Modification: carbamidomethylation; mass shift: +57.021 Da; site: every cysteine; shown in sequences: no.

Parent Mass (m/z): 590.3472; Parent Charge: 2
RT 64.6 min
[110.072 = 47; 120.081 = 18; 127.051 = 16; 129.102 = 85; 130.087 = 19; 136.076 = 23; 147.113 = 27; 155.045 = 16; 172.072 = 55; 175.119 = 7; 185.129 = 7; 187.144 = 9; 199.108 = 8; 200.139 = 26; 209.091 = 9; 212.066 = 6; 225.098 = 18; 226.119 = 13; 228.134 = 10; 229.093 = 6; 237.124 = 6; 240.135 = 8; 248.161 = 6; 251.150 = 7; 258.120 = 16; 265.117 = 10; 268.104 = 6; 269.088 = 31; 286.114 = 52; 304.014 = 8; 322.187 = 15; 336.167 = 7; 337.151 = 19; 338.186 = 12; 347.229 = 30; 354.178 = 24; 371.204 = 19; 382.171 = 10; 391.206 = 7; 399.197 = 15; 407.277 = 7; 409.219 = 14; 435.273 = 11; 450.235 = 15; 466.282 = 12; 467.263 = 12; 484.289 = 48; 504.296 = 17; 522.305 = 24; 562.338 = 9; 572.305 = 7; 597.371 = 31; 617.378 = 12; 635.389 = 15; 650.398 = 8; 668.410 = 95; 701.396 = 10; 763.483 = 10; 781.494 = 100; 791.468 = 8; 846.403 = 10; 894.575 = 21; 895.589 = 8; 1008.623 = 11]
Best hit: GNNLLALHSLK (0.99)
Modifications: none | Molecular formula: C52H90N16O15 | Monoisotopic mass: 1178.6772 Da | Error: +2.3 ppm | Bonds covered: 8 of 10 | Protein match: site-specific DNA-methyltransferase (adenine-specific) (HCBAA847_2191, A0AAI8MQA0) | Residues: 168-178 | Residues the ladder does not order: G1-N2, S9-L10
Peak labels:
y1: 147.113
y3: 347.229
y4: 484.289
y5: 597.371
y6: 668.410
y7: 781.494
y8: 894.575
y9: 1008.623
b2: 172.072
b3: 286.114
b4: 399.197
y1-H2O: 129.102
y1-NH3: 130.087
y4-H2O: 466.282
y4-NH3: 467.263
y6-H2O: 650.398
y7-H2O: 763.483
b2-NH3: 155.045
b3-H2O: 268.104
b3-NH3: 269.088
b4-NH3: 382.171
a3: 258.120
a4: 371.204
int LA: 185.129
int NL-CO: 200.139
int HS: 225.098
int NL: 228.134
int NN: 229.093
int LH: 251.150
int ALH: 322.187
int ALHS: 409.219
int LALH: 435.273
immonium H: 110.072

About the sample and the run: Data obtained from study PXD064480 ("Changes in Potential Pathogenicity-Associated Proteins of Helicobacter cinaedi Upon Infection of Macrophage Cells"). Sample origin: Helicobacter cinaedi CCUG 18818 = ATCC BAA-847. Sample details: strain: ATCC BAA-847. Proteins were subjected to digestion with trypsin. Spectra from Q Exactive HF.